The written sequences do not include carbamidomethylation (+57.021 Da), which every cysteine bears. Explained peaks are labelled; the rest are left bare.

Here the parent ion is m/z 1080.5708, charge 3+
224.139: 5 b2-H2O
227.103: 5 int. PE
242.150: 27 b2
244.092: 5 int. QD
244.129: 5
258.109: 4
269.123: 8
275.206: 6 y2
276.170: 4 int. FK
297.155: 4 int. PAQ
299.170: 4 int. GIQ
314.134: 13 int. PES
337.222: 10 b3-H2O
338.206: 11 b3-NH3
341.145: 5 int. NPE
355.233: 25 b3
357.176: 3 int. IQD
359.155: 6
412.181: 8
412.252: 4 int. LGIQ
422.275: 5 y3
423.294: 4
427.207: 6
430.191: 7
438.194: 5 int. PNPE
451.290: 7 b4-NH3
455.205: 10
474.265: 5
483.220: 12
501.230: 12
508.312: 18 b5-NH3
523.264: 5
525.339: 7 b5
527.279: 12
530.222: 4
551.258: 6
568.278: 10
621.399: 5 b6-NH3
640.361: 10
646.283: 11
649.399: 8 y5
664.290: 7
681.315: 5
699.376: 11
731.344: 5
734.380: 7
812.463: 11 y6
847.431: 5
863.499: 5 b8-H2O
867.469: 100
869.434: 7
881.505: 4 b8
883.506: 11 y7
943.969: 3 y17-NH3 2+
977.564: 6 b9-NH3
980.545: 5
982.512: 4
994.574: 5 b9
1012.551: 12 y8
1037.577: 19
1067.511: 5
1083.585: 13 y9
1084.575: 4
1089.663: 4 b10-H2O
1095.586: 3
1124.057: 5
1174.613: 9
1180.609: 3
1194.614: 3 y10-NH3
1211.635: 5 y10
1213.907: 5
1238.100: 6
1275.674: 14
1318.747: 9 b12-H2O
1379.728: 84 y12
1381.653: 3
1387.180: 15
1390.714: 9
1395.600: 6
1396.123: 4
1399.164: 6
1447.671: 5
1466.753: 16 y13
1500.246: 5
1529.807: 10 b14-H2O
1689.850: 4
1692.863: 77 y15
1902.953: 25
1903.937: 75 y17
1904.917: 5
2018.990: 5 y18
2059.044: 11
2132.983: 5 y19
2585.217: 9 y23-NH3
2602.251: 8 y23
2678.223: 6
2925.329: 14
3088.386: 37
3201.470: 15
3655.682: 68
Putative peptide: QILLGIQDLLNDPNPESPAQAEAYNLFKK
How sure: secure, 99%
PTMs: none
Chemical formula: C146H231N37O46
Theoretical neutral mass: 3238.6874 Da
Precursor mass error: +1.0 ppm
Intensity explained: 48%
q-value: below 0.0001
Source protein: SUMO-conjugating enzyme UBC9 (SMACR_05584, A0A8S8ZFI8)
Taxon: Sordaria macrospora
Precursor neutral mass: 3238.691 Da
Residues whose order the peaks leave open: Q1-I2, L4-G5, Q7-D8, P13-N14, P15-E16, P18-A19, N25-L26

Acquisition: The sample material stems from Sordaria macrospora. The protein sample was treated with trypsin for digestion.